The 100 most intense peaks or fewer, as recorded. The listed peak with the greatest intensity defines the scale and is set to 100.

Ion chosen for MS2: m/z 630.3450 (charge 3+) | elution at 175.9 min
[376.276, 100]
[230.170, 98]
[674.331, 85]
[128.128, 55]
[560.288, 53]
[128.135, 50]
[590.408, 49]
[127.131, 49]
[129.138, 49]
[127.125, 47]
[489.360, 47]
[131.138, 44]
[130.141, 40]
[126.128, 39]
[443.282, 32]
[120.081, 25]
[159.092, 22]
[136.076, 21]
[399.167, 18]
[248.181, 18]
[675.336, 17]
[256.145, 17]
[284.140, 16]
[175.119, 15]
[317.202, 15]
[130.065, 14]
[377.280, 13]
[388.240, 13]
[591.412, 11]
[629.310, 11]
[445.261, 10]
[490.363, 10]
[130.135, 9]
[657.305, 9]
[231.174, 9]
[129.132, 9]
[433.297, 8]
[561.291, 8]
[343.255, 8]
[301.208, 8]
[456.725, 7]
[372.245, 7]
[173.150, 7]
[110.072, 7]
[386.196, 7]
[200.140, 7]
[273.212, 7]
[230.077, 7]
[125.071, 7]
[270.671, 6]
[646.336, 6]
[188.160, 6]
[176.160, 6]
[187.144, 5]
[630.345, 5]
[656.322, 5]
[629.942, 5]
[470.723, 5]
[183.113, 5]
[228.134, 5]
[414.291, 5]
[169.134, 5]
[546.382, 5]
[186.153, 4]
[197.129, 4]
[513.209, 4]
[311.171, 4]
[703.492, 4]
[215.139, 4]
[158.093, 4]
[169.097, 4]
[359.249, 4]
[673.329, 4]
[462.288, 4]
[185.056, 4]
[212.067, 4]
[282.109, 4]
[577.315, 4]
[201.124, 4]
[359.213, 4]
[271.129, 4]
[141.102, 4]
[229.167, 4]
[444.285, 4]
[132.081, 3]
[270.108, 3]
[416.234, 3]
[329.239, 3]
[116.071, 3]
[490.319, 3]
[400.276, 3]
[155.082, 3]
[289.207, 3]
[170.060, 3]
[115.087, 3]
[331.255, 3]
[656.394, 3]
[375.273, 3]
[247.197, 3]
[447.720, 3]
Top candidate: [+229.1629]-SAGDNPWDNLTLK[+229.1629] 99%
Modified residues: a TMT 6/10/11-plex tag on the N-terminus and a TMT 6/10/11-plex tag on K13
Chemical formula: C78[13C]8H135N19[15N]2O26
Error: +1.9 ppm
Share of listed intensity explained: 75%
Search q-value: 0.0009
Protein: Uncharacterized protein (EMIHUDRAFT_447960, R1DUH6)
Protein positions: 1012-1024
Organism: Emiliania huxleyi
Neutral mass: 1888.013 Da
Order taken from the database: P6-N9
Assignments:
* 126.128 = tag reporter
* 127.125 = tag reporter
* 127.131 = tag reporter
* 128.128 = tag reporter
* 128.135 = tag reporter
* 129.132 = tag reporter
* 129.138 = tag reporter
* 130.135 = tag reporter
* 130.141 = tag reporter
* 131.138 = tag reporter
* 159.092 = imm(W)
* 187.144 = int. LT-CO
* 197.129 = int. LT-H2O
* 200.140 = int. NL-CO
* 215.139 = int. LT
* 228.134 = int. NL
* 230.077 = int. DN
* 230.170 = whole tag
* 231.174 = whole tag iso1
* 256.145 = int. PW-CO
* 284.140 = int. PW
* 289.207 = a1
* 317.202 = b1
* 359.249 = y1-NH3
* 376.276 = y1
* 377.280 = y1 iso1
* 388.240 = b2
* 399.167 = int. PWD
* 445.261 = b3
* 489.360 = y2
* 490.363 = y2 iso1
* 513.209 = int. DNPW
* 560.288 = b4
* 561.291 = b4 iso1
* 590.408 = y3
* 591.412 = y3 iso1
* 630.345 = precursor^3+
* 646.336 = a5
* 656.322 = b5-H2O
* 657.305 = b5-NH3
* 674.331 = b5
* 675.336 = b5 iso1
* 703.492 = y4

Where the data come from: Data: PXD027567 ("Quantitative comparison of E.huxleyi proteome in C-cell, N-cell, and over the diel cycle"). The specimen is from Emiliania huxleyi. Enzymatic digestion was performed using trypsin. Which instrument and fragmentation? Q Exactive HF and HCD.